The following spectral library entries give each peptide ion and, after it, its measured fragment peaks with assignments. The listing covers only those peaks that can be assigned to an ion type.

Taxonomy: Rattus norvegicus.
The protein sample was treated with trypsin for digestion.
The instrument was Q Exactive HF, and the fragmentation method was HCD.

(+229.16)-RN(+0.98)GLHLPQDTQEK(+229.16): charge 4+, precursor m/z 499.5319
101.071	18	immonium Q
110.072	85	immonium H
226.120	19	internal-PQ
230.171	57	cleaved tag
251.153	78	b2++
340.207	31	b7+++
341.146	23	internal-PQD
376.276	100	y1
404.734	51	b5++
421.235	26	b9+++
461.278	61	b6++
487.311	17	y2-H2O
501.296	18	b2
505.318	82	y2
573.834	16	b8++
616.352	33	y3-NH3
631.347	36	b9++
633.382	45	y3
672.867	17	b10-H2O++
Conf.: almost certain

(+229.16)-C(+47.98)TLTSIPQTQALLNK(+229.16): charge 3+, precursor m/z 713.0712
101.072	15	immonium Q
226.119	57	internal-PQ
230.171	60	cleaved tag
309.157	24	internal-PQT-H2O
327.167	26	internal-PQT
376.276	77	y1
381.164	19	b1
455.226	22	internal-PQTQ
482.212	40	b2
490.321	100	y2
526.264	30	internal-PQTQA
567.304	29	a3
577.288	15	b3-H2O
595.295	34	b3
603.411	87	y3
612.368	15	y9-H2O++
621.375	15	y9++
678.334	46	b4-H2O
696.345	72	b4
716.498	51	y4
787.530	41	y5
870.514	17	y14-NH3++
878.456	23	b6-H2O
1016.627	17	y7
Conf.: highly likely

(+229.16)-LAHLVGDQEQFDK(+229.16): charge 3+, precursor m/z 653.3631
101.071	19	immonium Q
110.072	47	immonium H
120.081	20	immonium F
230.170	47	cleaved tag
276.179	60	b3++
332.721	53	b4++
343.254	12	b1
376.276	100	y1
382.255	14	b5++
414.291	30	b2
468.279	42	b7++
491.303	60	y2
523.354	9	a3
532.310	17	b8++
551.351	92	b3
596.831	22	b9++
638.372	68	y3
660.860	8	b10++
661.358	9	b10++ isotope
664.436	37	b4
749.404	19	y4-NH3
763.507	21	b5
766.432	33	y4
895.476	22	y5
935.554	19	b7
1006.499	12	y6-NH3
1195.573	17	y8
Conf.: almost certain

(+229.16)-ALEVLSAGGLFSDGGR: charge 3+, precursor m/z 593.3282
102.056	18	immonium E
120.081	40	immonium F
175.120	44	y1
230.170	44	cleaved tag
289.163	42	y3
491.221	38	y5
543.336	78	b3
638.288	57	y6
642.405	100	b4
755.489	36	b5
808.398	22	y8
824.517	27	b6-H2O
865.413	42	y9
1023.487	23	y11
1027.611	25	b9
Conf.: almost certain